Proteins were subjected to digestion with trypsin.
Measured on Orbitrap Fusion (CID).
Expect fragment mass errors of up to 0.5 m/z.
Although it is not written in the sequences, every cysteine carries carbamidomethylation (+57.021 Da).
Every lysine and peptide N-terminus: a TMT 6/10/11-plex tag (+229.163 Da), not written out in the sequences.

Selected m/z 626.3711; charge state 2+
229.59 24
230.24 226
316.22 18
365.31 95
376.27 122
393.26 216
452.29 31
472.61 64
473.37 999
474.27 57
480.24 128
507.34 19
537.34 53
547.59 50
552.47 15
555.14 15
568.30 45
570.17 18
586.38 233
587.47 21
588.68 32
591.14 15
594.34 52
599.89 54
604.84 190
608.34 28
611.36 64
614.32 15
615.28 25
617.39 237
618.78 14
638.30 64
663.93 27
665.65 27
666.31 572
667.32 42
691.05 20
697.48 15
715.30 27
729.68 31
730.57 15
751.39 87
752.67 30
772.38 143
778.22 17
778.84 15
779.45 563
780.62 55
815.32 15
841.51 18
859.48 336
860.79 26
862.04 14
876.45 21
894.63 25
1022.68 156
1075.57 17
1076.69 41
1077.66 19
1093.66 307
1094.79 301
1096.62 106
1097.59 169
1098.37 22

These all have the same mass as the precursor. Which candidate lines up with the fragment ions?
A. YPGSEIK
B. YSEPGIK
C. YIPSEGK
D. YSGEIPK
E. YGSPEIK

Candidate D, YSGEIPK.

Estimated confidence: confident, 99%
Fragment assignments:
y2 473.37
b4 666.31
b5 779.45
y6 859.48
prec-18^2+ 617.39
y3 586.38
b1 393.26
y5 772.38
b2 480.24
y1 376.27
a1 365.31
a5 751.39
a4 638.30
y2 13C 474.27
b5 13C 780.62
b3 537.34
y3-18 568.30
b4 13C 667.32
a2 452.29
y4 715.30
y3 13C 587.47
b6 876.45
y6-18 841.51